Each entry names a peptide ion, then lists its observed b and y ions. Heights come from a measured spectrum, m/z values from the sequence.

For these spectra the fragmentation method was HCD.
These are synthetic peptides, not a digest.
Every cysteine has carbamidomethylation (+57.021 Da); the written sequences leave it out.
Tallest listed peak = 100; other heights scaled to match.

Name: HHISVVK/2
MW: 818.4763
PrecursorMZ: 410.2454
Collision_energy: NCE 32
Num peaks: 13
147.113 87 y1
238.124 10 b4(2+)
246.181 32 y2
275.125 100 b2
341.716 42 y6(2+)
345.250 3 y3
388.209 33 b3
432.282 32 y4
475.241 26 b4
545.366 28 y5
574.310 39 b5
673.378 12 b6
682.425 30 y6

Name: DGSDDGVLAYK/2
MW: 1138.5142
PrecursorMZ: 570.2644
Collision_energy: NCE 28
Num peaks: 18
147.113 61 y1
173.056 52 b2
260.088 30 b3
310.176 85 y2
375.115 28 b4
381.213 71 y3
484.240 8 y9(2+)
490.142 16 b5
494.297 76 y4
593.366 13 y5
646.231 14 b7
650.387 82 y6
759.316 6 b8
765.414 100 y7
830.353 7 b9
880.441 72 y8
967.473 50 y9
1024.495 22 y10

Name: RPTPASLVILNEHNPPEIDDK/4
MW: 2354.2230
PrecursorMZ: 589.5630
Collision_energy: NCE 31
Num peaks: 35
147.113 11 y1
226.634 3 b4(2+)
254.161 9 b2
262.140 31 y2
305.669 6 b6(2+)
355.209 9 b3
362.211 8 b7(2+)
377.167 11 y3
407.203 4 y7(2+)
411.745 7 b8(2+)
468.287 3 b9(2+)
490.251 11 y4
523.299 20 b5
532.754 10 y9(2+)
597.275 4 y10(2+)
610.331 73 b6
619.293 2 y5
654.297 29 y11(2+)
710.839 71 y12(2+)
716.346 21 y6
723.415 100 b7
767.381 81 y13(2+)
771.923 4 b14(2+)
813.399 76 y7
816.915 42 y14(2+)
820.449 9 b15(2+)
822.483 43 b8
873.457 4 y15(2+)
916.973 3 y16(2+)
927.442 15 y8
935.567 9 b9
1064.501 9 y9
1193.543 2 y10
1307.586 5 y11
1420.670 2 y12

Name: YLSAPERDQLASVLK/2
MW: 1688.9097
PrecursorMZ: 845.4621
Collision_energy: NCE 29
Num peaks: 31
147.113 67 y1
260.197 100 y2
277.155 44 b2
359.265 19 y3
364.187 17 b3
435.224 9 b4
446.297 33 y4
517.334 17 y5
530.757 9 b9(2+)
587.299 17 b10(2+)
622.817 21 b11(2+)
628.354 16 y11(2+)
630.419 3 y6
663.872 15 y12(2+)
666.333 31 b12(2+)
707.388 41 y13(2+)
715.867 7 b13(2+)
758.477 12 y7
763.930 16 y14(2+)
772.409 4 b14(2+)
817.420 3 b7
932.447 23 b8
1029.605 8 y9
1060.506 16 b9
1173.590 22 b10
1244.627 34 b11
1255.700 32 y11
1326.738 4 y12
1331.659 36 b12
1430.727 81 b13
1543.812 48 b14

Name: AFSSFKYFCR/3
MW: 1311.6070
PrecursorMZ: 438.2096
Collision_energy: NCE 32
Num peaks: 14
175.119 12 y1
219.113 12 b2
335.150 9 y2
387.192 18 y5(2+)
460.726 12 y6(2+)
482.218 38 y3
504.242 13 y7(2+)
547.758 34 y8(2+)
621.292 6 y9(2+)
645.281 100 y4
773.376 36 y5
920.445 11 y6
1007.477 4 y7
1094.509 1 y8

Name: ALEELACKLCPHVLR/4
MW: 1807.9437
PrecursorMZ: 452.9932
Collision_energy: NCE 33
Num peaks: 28
175.119 25 y1
185.128 31 b2
262.669 7 y4(2+)
288.203 12 y2
311.195 21 y5(2+)
314.171 4 b3
387.271 20 y3
391.211 9 y6(2+)
394.879 12 y9(3+)
418.558 15 y10(3+)
443.214 3 b4
447.753 5 y7(2+)
456.253 15 y11(3+)
499.267 6 y12(3+)
511.800 29 y8(2+)
524.330 14 y4
542.281 8 y13(3+)
591.815 46 y9(2+)
621.383 100 y5
627.335 50 b6
683.876 27 y11(2+)
748.397 12 y12(2+)
781.414 46 y6
812.919 4 y13(2+)
894.498 37 y7
1022.593 11 y8
1182.623 3 y9
1253.661 2 y10

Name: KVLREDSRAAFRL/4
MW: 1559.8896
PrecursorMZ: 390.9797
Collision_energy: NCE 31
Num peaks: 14
132.102 2 y1
371.216 2 b6(2+)
376.216 1 b10(3+)
407.555 16 y10(3+)
410.743 100 y7(2+)
414.732 2 b7(2+)
425.239 1 b11(3+)
435.271 4 y3
445.249 29 y11(3+)
468.257 3 y8(2+)
478.272 92 y12(3+)
506.309 5 y4
532.778 3 y9(2+)
577.346 7 y5

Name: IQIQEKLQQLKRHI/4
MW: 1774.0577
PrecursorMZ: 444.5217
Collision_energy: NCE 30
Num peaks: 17
132.102 40 y1
242.150 42 b2
269.161 10 y2
425.262 8 y3
461.783 14 y7(2+)
474.284 20 y11(3+)
511.979 62 y12(3+)
518.325 28 y8(2+)
548.662 100 b13(3+)
553.357 18 y4
554.665 22 y13(3+)
582.372 22 y9(2+)
646.893 48 y10(2+)
666.441 12 y5
710.923 62 y11(2+)
767.465 6 y12(2+)
794.500 12 y6

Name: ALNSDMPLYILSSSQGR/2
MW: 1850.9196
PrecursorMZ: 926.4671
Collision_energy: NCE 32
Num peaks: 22
175.119 3 y1
185.128 9 b2
232.140 2 y2
299.171 6 b3
360.199 2 y3
386.203 2 b4
447.231 4 y4
501.230 10 b5
534.263 7 y5
610.835 2 y11(2+)
621.295 20 y6
632.271 4 b6
734.379 28 y7
847.463 20 y8
1005.471 1 b9
1010.527 19 y9
1123.611 7 y10
1220.663 100 y11
1351.704 14 y12
1466.731 8 y13
1553.763 7 y14
1667.806 2 y15

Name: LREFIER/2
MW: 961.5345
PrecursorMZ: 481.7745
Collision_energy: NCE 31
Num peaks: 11
175.119 100 y1
270.192 13 b2
304.162 9 y2
399.235 8 b3
417.246 9 y3
425.233 15 y6(2+)
546.303 23 b4
564.314 25 y4
659.388 34 b5
693.357 69 y5
788.430 63 b6

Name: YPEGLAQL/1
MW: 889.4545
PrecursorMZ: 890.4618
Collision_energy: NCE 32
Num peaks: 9
260.160 32 y2
261.123 86 b2
331.198 17 y3
390.166 61 b3
447.187 99 b4
560.271 99 b5
631.309 100 b6
727.398 68 y7
759.367 56 b7

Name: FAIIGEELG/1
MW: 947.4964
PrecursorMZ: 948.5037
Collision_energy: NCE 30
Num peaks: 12
189.123 5 y2
219.113 60 b2
318.166 4 y3
332.197 100 b3
445.281 13 b4
502.302 5 b5
504.230 1 y5
617.314 8 y6
631.345 11 b6
730.398 1 y7
760.388 16 b7
873.472 2 b8

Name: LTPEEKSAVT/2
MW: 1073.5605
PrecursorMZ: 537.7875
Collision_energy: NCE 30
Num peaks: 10
120.066 9 y1
215.139 14 b2
219.134 2 y2
430.722 100 y8(2+)
481.245 4 y9(2+)
505.298 1 y5
634.341 5 y6
763.383 4 y7
860.436 20 y8
955.509 1 b9